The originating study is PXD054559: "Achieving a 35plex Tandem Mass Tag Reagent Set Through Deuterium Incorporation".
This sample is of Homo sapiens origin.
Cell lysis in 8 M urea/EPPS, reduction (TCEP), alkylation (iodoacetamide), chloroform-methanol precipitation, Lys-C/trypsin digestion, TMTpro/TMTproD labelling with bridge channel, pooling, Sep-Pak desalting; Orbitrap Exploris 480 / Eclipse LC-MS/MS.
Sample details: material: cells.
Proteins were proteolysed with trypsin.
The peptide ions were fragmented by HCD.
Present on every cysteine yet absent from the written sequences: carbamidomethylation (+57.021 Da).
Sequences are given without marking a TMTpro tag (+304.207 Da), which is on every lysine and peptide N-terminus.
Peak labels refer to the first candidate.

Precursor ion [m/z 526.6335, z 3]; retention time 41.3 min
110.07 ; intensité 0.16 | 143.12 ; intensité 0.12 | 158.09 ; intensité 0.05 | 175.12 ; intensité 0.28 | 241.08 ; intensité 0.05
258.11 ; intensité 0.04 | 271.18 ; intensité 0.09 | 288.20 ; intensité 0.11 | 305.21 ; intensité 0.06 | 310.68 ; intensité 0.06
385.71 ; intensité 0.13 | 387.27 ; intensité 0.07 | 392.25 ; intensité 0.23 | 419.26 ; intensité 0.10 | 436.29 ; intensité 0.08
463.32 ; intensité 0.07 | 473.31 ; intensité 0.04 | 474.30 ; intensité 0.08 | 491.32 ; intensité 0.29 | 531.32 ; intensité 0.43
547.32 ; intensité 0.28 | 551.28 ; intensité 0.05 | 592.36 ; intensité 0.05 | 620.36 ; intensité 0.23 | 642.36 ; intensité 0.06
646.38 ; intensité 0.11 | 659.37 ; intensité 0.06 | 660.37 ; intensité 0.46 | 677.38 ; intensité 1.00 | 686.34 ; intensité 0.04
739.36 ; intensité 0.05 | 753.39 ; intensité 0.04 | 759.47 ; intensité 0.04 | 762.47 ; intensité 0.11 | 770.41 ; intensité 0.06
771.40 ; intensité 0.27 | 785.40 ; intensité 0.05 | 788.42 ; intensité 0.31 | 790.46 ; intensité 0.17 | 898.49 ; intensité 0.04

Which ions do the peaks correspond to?
| m/z | ion |
|---|---|
| 175.12 | y1 |
| 288.20 | y2 |
| 387.27 | y3 |
| 474.30 | y4 |
| 531.32 | y5 |
| 660.37 | y6 |
| 788.42 | y7 |
| 392.25 | b1 |
| 491.32 | b2 |
| 620.36 | b3 |
| 677.38 | b4 |
| 790.46 | b5 |
| 158.09 | y1-NH3 |
| 271.18 | y2-NH3 |
| 642.36 | y6-H2O |
| 770.41 | y7-H2O |
| 771.40 | y7-NH3 |
| 385.71 | y7-H2O++ |
| 473.31 | b2-H2O |
| 659.37 | b4-H2O |
| 463.32 | a2 |
| 592.36 | a3 |
| 762.47 | a5 |
| 258.11 | internal-QE |
| 305.21 | cleaved tag |

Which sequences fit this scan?
SVEGLQEGSVLR
Confidence: 0.99
Other candidates: none in contention